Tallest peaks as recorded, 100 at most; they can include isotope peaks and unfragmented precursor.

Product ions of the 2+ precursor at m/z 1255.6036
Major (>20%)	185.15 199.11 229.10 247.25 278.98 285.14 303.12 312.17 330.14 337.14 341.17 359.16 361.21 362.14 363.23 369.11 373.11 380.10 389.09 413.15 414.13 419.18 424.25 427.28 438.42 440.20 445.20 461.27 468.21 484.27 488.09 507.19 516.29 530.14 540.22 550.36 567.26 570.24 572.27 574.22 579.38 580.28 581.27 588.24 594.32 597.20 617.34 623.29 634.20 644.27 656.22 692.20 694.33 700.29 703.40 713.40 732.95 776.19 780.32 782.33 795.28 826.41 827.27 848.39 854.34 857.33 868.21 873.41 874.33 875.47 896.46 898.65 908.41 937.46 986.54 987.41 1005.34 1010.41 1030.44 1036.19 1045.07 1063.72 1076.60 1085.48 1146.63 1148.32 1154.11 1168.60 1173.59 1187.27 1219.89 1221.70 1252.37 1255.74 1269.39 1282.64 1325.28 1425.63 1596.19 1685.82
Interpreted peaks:
y3	361.21
y5	588.24
y6	703.40
y8	873.41
y9	1010.41
y10	1173.59
y15++	896.46
b2	247.25
b3	362.14
b7	776.19
b2-H2O	229.10
Proposed sequence: FVDLDEGIVYWYHGIDVQGER
Estimated confidence: medium, 80%
Other candidates: FVDLDEGVIYWYHGIDVQGER - very low, 10%
The peaks leave doubt about the order of one residue pair.
Neutral mass: 2509.193 Da

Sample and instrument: Source organism: Trichodesmium erythraeum IMS101. Experimental condition: strain: IMS101. The protein sample was treated with trypsin for digestion. The measurements were made on Orbitrap Fusion. Expect fragment mass errors of up to 0.5 m/z.